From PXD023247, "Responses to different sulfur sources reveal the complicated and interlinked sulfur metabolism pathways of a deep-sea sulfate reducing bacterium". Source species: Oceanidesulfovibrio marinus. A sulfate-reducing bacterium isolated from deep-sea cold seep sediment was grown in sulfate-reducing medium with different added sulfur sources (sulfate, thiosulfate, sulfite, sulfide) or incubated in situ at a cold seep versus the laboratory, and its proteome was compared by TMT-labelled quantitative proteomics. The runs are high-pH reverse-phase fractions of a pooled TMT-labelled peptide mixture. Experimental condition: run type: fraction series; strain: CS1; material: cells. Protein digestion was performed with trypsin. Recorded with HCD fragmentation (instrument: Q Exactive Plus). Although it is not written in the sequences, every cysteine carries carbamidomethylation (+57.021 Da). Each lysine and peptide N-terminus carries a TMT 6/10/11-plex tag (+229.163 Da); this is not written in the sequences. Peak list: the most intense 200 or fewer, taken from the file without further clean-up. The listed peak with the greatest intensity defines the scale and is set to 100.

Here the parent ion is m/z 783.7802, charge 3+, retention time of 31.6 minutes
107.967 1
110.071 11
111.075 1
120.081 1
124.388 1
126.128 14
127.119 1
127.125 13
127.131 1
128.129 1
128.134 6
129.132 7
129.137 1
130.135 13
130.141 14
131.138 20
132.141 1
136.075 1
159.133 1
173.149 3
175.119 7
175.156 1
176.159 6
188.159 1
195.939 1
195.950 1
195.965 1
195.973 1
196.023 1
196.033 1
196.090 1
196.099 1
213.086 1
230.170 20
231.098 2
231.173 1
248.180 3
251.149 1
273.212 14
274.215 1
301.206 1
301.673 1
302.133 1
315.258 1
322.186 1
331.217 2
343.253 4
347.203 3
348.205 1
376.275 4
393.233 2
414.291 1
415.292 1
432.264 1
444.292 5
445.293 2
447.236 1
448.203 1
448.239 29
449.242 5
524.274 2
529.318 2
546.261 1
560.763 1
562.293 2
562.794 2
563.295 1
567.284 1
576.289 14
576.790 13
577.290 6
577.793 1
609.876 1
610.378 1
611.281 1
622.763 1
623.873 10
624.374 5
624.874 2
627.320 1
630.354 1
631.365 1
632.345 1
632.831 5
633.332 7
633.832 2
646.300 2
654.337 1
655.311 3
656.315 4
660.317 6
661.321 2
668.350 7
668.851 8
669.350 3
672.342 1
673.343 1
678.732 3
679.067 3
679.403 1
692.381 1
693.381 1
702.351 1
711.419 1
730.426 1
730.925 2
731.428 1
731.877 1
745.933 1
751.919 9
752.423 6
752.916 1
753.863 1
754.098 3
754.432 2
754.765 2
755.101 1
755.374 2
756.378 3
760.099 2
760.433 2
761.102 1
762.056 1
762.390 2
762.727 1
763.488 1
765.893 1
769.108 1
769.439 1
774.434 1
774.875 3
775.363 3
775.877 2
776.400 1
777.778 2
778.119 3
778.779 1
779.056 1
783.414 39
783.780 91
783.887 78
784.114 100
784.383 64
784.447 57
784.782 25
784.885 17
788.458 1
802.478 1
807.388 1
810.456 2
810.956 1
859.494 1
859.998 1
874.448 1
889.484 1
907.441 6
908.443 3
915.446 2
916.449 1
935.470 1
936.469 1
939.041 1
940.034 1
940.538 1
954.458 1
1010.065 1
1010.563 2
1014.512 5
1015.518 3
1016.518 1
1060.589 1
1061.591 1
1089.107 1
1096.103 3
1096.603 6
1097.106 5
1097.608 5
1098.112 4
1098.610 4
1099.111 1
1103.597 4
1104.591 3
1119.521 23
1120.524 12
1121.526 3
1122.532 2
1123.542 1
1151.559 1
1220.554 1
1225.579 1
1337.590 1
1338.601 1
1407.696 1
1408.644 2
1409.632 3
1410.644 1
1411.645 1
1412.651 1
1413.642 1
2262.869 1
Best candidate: TTAEGSIKPFEGKPEA (confidence 65%)
Precursor neutral mass: 2348.319 Da
Identified fragments:
730.426 → y5
1103.597 → y8
730.925 → y9++
859.494 → y12++
1010.065 → y15++
331.217 → b1
432.264 → b2
632.345 → b4
776.400 → b6
889.484 → b7
623.873 → b8++
745.933 → b10++
810.456 → b11++
777.778 → precursor-H2O+++
783.780 → precursor+++
120.081 → imm. F
230.170 → tag ion
126.128 → reporter ion
127.119 → reporter ion
127.125 → reporter ion
127.131 → reporter ion
128.129 → reporter ion
128.134 → reporter ion
129.132 → reporter ion
129.137 → reporter ion
130.135 → reporter ion
130.141 → reporter ion
131.138 → reporter ion
132.141 → reporter ion M+1
231.173 → tag ion M+1
624.374 → b8++ M+1
624.874 → b8++ M+2
731.428 → y9++ M+1
778.119 → precursor-H2O+++ M+1
784.114 → precursor+++ M+1
784.447 → precursor+++ M+2
784.782 → precursor+++ M+3
810.956 → b11++ M+1
859.998 → y12++ M+1
1010.563 → y15++ M+1
1104.591 → y8 M+1